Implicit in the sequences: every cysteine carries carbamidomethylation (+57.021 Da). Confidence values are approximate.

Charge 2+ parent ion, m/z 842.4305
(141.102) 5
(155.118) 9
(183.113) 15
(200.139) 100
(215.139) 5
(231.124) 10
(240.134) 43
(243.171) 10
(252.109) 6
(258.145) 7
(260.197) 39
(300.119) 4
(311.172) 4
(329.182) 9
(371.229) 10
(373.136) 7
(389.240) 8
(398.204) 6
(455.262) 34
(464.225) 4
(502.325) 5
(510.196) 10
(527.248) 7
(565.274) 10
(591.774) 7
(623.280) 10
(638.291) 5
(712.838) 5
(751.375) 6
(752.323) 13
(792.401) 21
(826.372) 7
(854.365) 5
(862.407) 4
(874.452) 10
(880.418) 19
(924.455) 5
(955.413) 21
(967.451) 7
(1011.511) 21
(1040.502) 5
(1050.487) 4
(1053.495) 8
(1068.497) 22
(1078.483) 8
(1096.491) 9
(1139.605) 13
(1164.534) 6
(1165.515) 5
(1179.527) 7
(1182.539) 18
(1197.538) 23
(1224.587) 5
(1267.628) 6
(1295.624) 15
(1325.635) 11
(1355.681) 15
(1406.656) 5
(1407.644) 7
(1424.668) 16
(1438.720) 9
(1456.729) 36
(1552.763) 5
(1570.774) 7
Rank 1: NITSEKHNEELEKL (confidence 99%)
Mods: none | Molecular formula: C71H118N20O27 | Calculated monoisotopic mass: 1682.8475 Da | Bonds covered: 11 of 13 | Protein match: D-2-hydroxyglutarate dehydrogenase, mitochondrial (dhgd-1, G5EE46) | Residues whose order the peaks leave open: N1-I2, S4-E5
Assignments: 200.139 [a2], 215.139 [IT internal], 240.134 [EK-H2O internal], 243.171 [y2-NH3], 252.109 [HN internal], 258.145 [EK internal], 260.197 [y2], 311.172 [b3-H2O], 329.182 [b3], 371.229 [y3-H2O], 373.136 [NEE internal], 389.240 [y3], 398.204 [b4-H2O], 502.325 [y4], 510.196 [HNEE internal], 527.248 [b9 2+], 591.774 [b10 2+], 712.838 [b12 2+], 792.401 [b7-H2O], 874.452 [y7], 924.455 [b8], 1011.511 [y8], 1053.495 [b9], 1139.605 [y9], 1164.534 [b10-H2O], 1165.515 [b10-NH3], 1182.539 [b10], 1267.628 [a11], 1295.624 [b11], 1355.681 [y11], 1406.656 [b12-H2O], 1407.644 [b12-NH3], 1424.668 [b12], 1438.720 [y12-H2O], 1456.729 [y12], 1552.763 [b13]

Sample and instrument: Source organism: Caenorhabditis elegans. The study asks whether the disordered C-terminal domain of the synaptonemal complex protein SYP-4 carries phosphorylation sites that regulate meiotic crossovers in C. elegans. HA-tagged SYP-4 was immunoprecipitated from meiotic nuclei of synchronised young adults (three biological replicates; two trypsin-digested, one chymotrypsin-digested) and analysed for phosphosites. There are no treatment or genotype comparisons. Sample conditions: strain: syp-4::ha(ie29); gfp::cosa-1(meIs8); genotype: HA-tagged SYP-4, GFP-tagged COSA-1; material: meiotic nuclei from germline; time: young adult (48 hours after L1); medium: peptone-enriched nematode growth medium with E. coli OP50; treatment: bait: anti-HA antibody (SYP-4::HA); extract: anti-HA immunoprecipitation, in-gel digestion. The peptides come from proteins digested with chymotrypsin.